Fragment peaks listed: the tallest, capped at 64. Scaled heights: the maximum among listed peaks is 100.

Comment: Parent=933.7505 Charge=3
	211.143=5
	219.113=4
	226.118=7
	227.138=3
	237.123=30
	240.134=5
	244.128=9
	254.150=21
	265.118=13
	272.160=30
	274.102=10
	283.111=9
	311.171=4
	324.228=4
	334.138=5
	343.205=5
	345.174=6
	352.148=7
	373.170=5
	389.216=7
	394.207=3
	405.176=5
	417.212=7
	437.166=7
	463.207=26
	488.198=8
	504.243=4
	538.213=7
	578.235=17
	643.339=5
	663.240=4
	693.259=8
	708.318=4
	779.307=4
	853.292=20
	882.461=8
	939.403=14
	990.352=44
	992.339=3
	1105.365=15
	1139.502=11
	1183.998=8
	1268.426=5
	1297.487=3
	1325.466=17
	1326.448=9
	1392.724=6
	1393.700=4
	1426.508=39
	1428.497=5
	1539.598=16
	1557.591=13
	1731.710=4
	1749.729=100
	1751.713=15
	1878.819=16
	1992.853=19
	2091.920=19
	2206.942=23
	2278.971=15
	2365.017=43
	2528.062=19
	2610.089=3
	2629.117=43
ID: AVTYSADVDKPLLTGYDHC(cam)DDC(cam)QR
Est. probability: 99%
Alternatives: none
Modified residues: carbamidomethylation on C19 and carbamidomethylation on C22
Formula: C117H179N33O43S2
Precursor mass error: +0.7 ppm
Cleavages seen: 18 of 23
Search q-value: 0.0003
Taxon: Verticillium dahliae
Order taken from the database: A1-V2, D9-K10, P11-L12, C22-R24
What each peak is:
y14+: 1749.729
y7+: 990.352
y22+: 2629.117
y20+: 2365.017
y11+: 1426.508
b3+: 272.160
internal-TY-CO: 237.123
y3+: 463.207
y18+: 2206.942
b3-H2O+: 254.150
y6+: 853.292
y16+: 1992.853
y17+: 2091.920
y21+: 2528.062
y4+: 578.235
y10+: 1325.466
y12+: 1539.598
y8+: 1105.365
internal-TY: 265.118
y19++: 1139.502
internal-SAD: 274.102
internal-DK: 244.128
y5+: 693.259
internal-TYS: 352.148
internal-YSAD: 437.166
b4-H2O+: 417.212
internal-SADV: 373.170
y9+: 1268.426
internal-TYS-H2O: 334.138
internal-PL: 211.143
y10++: 663.240
y14-H2O+: 1731.710
b7+: 708.318
b5-H2O+: 504.243
internal-PLL: 324.228

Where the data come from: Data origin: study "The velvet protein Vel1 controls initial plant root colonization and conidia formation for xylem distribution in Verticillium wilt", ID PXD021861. The sample is from Verticillium dahliae JR2. Recorded for this sample: strain: JR2; material: mycelium; medium: potato dextrose medium; time: 72 h growth; extract: GFP-Trap affinity pull-down. Proteins were cut into peptides with trypsin. MS used: Q Exactive HF. Fragments with a clear isotope pattern were recalculated as singly charged ions.